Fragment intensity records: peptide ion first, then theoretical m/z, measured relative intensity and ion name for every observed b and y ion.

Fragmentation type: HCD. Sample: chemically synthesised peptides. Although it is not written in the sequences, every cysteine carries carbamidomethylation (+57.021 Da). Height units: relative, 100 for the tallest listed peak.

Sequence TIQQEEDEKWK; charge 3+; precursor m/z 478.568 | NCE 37
	147.11/64 "y1"
	215.14/33 "b2"
	333.19/100 "y2"
	353.18/6 "y5^2+"
	461.29/40 "y3"
	590.33/39 "y4"
	705.36/46 "y5"
	834.40/30 "y6"
	963.44/36 "y7"
	1091.50/4 "y8"

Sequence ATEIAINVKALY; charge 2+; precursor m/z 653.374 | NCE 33
	173.09/48 "b2"
	182.08/85 "y1"
	295.17/23 "y2"
	302.13/100 "b3"
	366.20/2 "y3"
	415.22/48 "b4"
	470.78/2 "b9^2+"
	486.26/42 "b5"
	494.30/79 "y4"
	593.37/27 "y5"
	599.34/13 "b6"
	707.41/56 "y6"
	713.38/8 "b7"
	812.45/21 "b8"
	820.49/44 "y7"
	891.53/67 "y8"
	940.55/6 "b9"
	1004.61/21 "y9"
	1011.58/58 "b10"
	1124.67/12 "b11"
	1133.66/8 "y10"

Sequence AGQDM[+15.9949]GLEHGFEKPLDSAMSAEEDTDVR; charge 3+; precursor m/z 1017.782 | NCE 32
	129.07/5 "b2"
	175.12/25 "y1"
	257.12/8 "b3"
	274.19/100 "y2"
	372.15/7 "b4"
	490.26/22 "y4"
	605.29/11 "y5"
	734.33/16 "y6"
	813.88/9 "b15^2+"
	818.36/19 "y15^2+"
	863.37/19 "y7"
	871.40/14 "b16^2+"
	882.41/4 "y16^2+"
	914.91/5 "b17^2+"
	934.41/29 "y8"
	950.43/12 "b18^2+"
	955.39/11 "b9"
	1021.44/56 "y9"
	1048.98/14 "y19^2+"
	1094.99/5 "b21^2+"
	1117.51/9 "y20^2+"
	1152.48/41 "y10"
	1159.48/8 "b11"
	1223.52/15 "y11"
	1288.53/14 "b12"
	1310.55/26 "y12"
	1389.58/5 "b26^2+"
	1416.62/12 "b13"
	1425.58/18 "y13"
	1538.66/4 "y14"
	1635.72/25 "y15"

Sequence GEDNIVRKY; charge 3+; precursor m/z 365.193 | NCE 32
	182.08/15 "y1"
	187.07/19 "b2"
	233.64/2 "y3^2+"
	283.18/10 "y4^2+"
	310.18/9 "y2"
	339.72/9 "y5^2+"
	396.74/12 "y6^2+"
	454.25/17 "y7^2+"
	466.28/34 "y3"
	565.35/100 "y4"
	678.43/41 "y5"
	792.47/5 "y6"

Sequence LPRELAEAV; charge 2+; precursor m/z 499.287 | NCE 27
	118.09/32 "y1"
	189.12/43 "y2"
	318.17/2 "y3"
	340.71/4 "b6^2+"
	367.25/2 "b3"
	389.20/1 "y4"
	405.23/24 "b7^2+"
	440.75/17 "b8^2+"
	442.75/2 "y8^2+"
	496.29/3 "b4"
	609.37/9 "b5"
	680.41/27 "b6"
	787.43/2 "y7"
	809.45/100 "b7"
	880.49/62 "b8"
	884.48/7 "y8"

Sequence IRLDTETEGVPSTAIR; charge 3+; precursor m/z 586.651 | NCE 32
	175.12/4 "y1"
	322.69/34 "y6^2+"
	359.24/2 "y3"
	415.22/2 "b7^2+"
	460.29/6 "y4"
	479.75/1 "b8^2+"
	498.30/4 "b4"
	508.26/3 "b9^2+"
	547.32/15 "y5"
	599.35/3 "b5"
	644.37/100 "y6"
	728.39/11 "b6"
	743.44/1 "y7"
	800.46/7 "y8"
	829.44/5 "b7"
	929.51/1 "y9"
	958.48/4 "b8"
	1015.51/41 "b9"
	1114.57/10 "b10"

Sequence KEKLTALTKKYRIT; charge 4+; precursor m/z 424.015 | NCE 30
	120.07/20 "y1"
	233.15/8 "y2"
	250.17/3 "b4^2+"
	258.14/11 "b2"
	336.21/3 "b6^2+"
	340.71/23 "y5^2+"
	341.55/5 "y8^3+"
	386.24/14 "b3"
	389.25/14 "y3"
	398.91/8 "y10^3+"
	404.76/20 "y6^2+"
	455.28/44 "y7^2+"
	479.30/5 "y12^3+"
	499.32/6 "b4"
	511.82/63 "y8^2+"
	522.32/10 "y13^3+"
	547.34/80 "y9^2+"
	552.31/100 "y4"
	597.86/51 "y10^2+"
	654.41/30 "y11^2+"
	671.41/4 "b6"
	680.41/56 "y5"
	808.50/13 "y6"
	909.55/9 "y7"

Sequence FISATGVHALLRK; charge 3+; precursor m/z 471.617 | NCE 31
	147.11/3 "y1"
	261.16/8 "b2"
	303.21/2 "y2"
	369.24/11 "y6^2+"
	416.30/2 "y3"
	418.78/2 "y7^2+"
	447.29/5 "y8^2+"
	497.81/16 "y9^2+"
	529.38/5 "y4"
	533.33/8 "y10^2+"
	576.85/100 "y11^2+"
	600.42/11 "y5"
	633.39/9 "y12^2+"
	737.48/16 "y6"
	836.55/1 "y7"
	893.57/4 "y8"
	994.62/2 "y9"

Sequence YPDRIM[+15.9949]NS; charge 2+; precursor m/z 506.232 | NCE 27
	106.05/2 "y1"
	220.09/15 "y2"
	261.12/11 "b2"
	367.13/8 "y3"
	396.69/7 "b6^2+"
	424.70/100 "y7^2+"
	453.71/14 "b7^2+"
	532.25/5 "b4"
	645.34/6 "b5"
	751.34/34 "y6"
	792.37/20 "b6"
	848.39/75 "y7"